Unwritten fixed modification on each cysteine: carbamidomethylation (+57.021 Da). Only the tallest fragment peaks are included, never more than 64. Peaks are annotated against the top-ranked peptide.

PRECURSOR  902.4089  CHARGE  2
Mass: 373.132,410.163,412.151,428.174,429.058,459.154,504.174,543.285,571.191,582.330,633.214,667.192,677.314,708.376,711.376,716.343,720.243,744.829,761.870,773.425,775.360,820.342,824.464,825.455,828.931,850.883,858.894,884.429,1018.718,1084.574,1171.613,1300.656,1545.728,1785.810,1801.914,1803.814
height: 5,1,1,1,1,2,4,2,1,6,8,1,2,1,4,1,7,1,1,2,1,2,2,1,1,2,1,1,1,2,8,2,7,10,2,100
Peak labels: 582.330 [y5]; 711.376 [y6 +E]; 824.464 [y7 +L]; 1084.574 [y9 +PY]; 1171.613 [y10 +S]; 1300.656 [y11 +E]; 716.343 [y12 2+ +M]; 1545.728 [y13 +N]; 373.132 [b3 +EEN]; 504.174 [b4 +M]; 633.214 [b5 +E]; 720.243 [b6 +S]; 820.342 [b14-H2O 2+]; 1803.814 [precursor]
Sequence: EENMESPYLEGQLHK, 0.99
Calculated monoisotopic mass: 1802.8145 Da | Error: -6.2 ppm | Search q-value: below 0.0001 | Measured neutral mass: 1802.803 Da | Stretches of unproven order: P7-Y8, G11-K15

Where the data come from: The protease here was trypsin.